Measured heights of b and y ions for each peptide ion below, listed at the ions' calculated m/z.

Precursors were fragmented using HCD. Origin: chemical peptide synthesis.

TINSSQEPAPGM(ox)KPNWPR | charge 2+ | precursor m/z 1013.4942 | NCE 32
175.119; 14.2 (y1)
215.139; 27.9 (b2)
272.172; 35.3 (y2)
329.182; 16.1 (b3)
416.214; 7.4 (b4)
458.251; 6.0 (y3)
549.779; 21.5 (y9^2)
572.294; 6.4 (y4)
631.305; 6.0 (b6)
633.824; 15.9 (y11^2)
669.347; 61.5 (y5)
760.347; 25.2 (b7)
797.442; 18.6 (y6)
906.428; 14.2 (y16^2)
1098.551; 48.4 (y9)
1169.588; 11.4 (y10)
1266.641; 100.0 (y11)
1395.684; 16.8 (y12)

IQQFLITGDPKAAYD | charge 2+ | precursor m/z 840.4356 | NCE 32
134.045; 0.7 (y1)
242.150; 52.6 (b2)
297.108; 13.1 (y2)
368.145; 0.6 (y3)
370.208; 41.7 (b3)
439.182; 2.1 (y4)
517.277; 21.6 (b4)
567.277; 3.3 (y5)
630.361; 12.0 (b5)
664.330; 100.0 (y6)
743.445; 2.9 (b6)
779.357; 2.1 (y7)
836.378; 7.2 (y8)
844.493; 0.9 (b7)
937.426; 18.2 (y9)
1016.541; 0.8 (b9)
1050.510; 12.9 (y10)
1163.594; 7.6 (y11)
1310.663; 5.9 (y12)
1312.726; 0.6 (b12)
1383.763; 1.3 (b13)
1438.721; 3.6 (y13)

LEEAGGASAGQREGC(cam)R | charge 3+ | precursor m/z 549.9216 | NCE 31
175.119; 1.2 (y1)
243.134; 25.2 (b2)
372.177; 6.0 (b3)
392.171; 2.1 (y3)
403.190; 0.2 (y6^2)
431.701; 1.6 (y7^2)
443.214; 1.2 (b4)
467.220; 2.2 (y8^2)
500.235; 0.4 (b5)
510.736; 9.2 (y9^2)
521.214; 0.7 (y4)
546.254; 5.2 (y10^2)
574.765; 12.4 (y11^2)
603.276; 50.5 (y12^2)
638.794; 49.5 (y13^2)
703.315; 100.0 (y14^2)
767.837; 22.2 (y15^2)

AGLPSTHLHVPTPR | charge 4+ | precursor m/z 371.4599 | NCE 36
129.066; 5.5 (b2)
175.119; 14.9 (y1)
235.640; 11.4 (y4^2)
236.138; 2.9 (y6^3)
242.150; 1.3 (b3)
272.172; 28.1 (y2)
353.202; 1.2 (y9^3)
353.703; 2.3 (y6^2)
373.219; 11.4 (y3)
389.216; 0.4 (b8^2)
410.245; 2.2 (y7^2)
452.258; 24.8 (y12^3)
470.272; 100.0 (y4)
478.775; 5.8 (y8^2)
529.299; 2.3 (y9^2)
555.806; 0.6 (b11^2)
569.341; 25.7 (y5)
572.815; 5.3 (y10^2)
621.341; 3.3 (y11^2)
664.341; 0.5 (b7)
706.394; 42.8 (y13^2)
706.399; 42.8 (y6)
819.484; 18.0 (y7)
956.542; 3.0 (y8)
1013.553; 0.4 (b10)
1057.590; 0.9 (y9)
1144.622; 0.9 (y10)

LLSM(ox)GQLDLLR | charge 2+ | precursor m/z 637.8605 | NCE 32
175.119; 16.5 (y1)
227.175; 32.5 (b2)
288.203; 9.8 (y2)
314.207; 9.8 (b3)
379.232; 1.0 (y6^2)
401.287; 24.3 (y3)
461.243; 1.4 (b4)
481.260; 10.2 (y8^2)
516.314; 24.9 (y4)
518.264; 0.6 (b5)
524.776; 19.1 (y9^2)
581.318; 5.4 (y10^2)
629.398; 33.8 (y5)
646.323; 1.7 (b6)
757.457; 15.8 (y6)
759.407; 0.5 (b7)
814.478; 100.0 (y7)
874.434; 1.9 (b8)
961.514; 16.7 (y8)
987.518; 0.5 (b9)
1048.546; 63.6 (y9)
1161.630; 3.8 (y10)

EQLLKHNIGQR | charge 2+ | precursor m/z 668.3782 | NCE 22
175.119; 9.4 (y1)
258.108; 14.1 (b2)
360.199; 14.1 (y3)
371.193; 26.5 (b3)
483.286; 11.9 (y8^2)
484.277; 25.5 (b4)
539.828; 23.3 (y9^2)
587.326; 29.4 (y5)
603.857; 38.7 (y10^2)
612.372; 10.9 (b5)
724.385; 100.0 (y6)
852.480; 40.2 (y7)
965.564; 18.7 (y8)

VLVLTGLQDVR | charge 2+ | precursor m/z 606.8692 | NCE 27
175.119; 3.8 (y1)
213.160; 100.0 (b2)
274.187; 21.5 (y2)
312.228; 52.6 (b3)
389.214; 4.2 (y3)
394.717; 6.4 (y7^2)
425.312; 5.9 (b4)
451.259; 5.5 (y8^2)
500.793; 6.2 (y9^2)
517.273; 10.7 (y4)
526.360; 5.3 (b5)
557.335; 1.8 (y10^2)
583.381; 2.6 (b6)
630.357; 9.6 (y5)
687.378; 63.4 (y6)
696.465; 1.5 (b7)
788.426; 94.0 (y7)
824.524; 0.5 (b8)
901.510; 79.2 (y8)
939.551; 1.3 (b9)
1000.579; 63.4 (y9)
1113.663; 3.7 (y10)

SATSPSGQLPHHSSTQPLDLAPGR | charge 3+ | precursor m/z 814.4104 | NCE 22
159.076; 12.3 (b2)
175.119; 3.4 (y1)
260.124; 9.4 (b3)
329.193; 7.2 (y3)
347.156; 10.4 (b4)
419.743; 4.6 (y8^2)
513.314; 6.5 (y5)
628.341; 5.6 (y6)
802.377; 49.0 (b16^2)
806.913; 26.1 (y15^2)
829.405; 13.8 (b9)
838.478; 18.8 (y8)
863.455; 5.8 (y16^2)
907.445; 5.6 (b18^2)
964.958; 7.3 (b19^2)
999.511; 11.4 (y19^2)
1048.038; 100.0 (y20^2)
1057.019; 4.6 (b21^2)
1091.554; 12.4 (y21^2)
1142.078; 6.2 (y22^2)

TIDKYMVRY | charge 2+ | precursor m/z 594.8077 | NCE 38
182.081; 23.6 (y1)
215.139; 13.5 (b2)
330.166; 6.0 (b3)
338.182; 9.3 (y2)
430.228; 5.1 (y6^2)
437.251; 11.9 (y3)
487.742; 5.5 (y7^2)
544.284; 1.9 (y8^2)
568.291; 66.6 (y4)
621.324; 3.2 (b5)
731.354; 100.0 (y5)
859.449; 59.1 (y6)
974.476; 99.6 (y7)
1087.560; 2.7 (y8)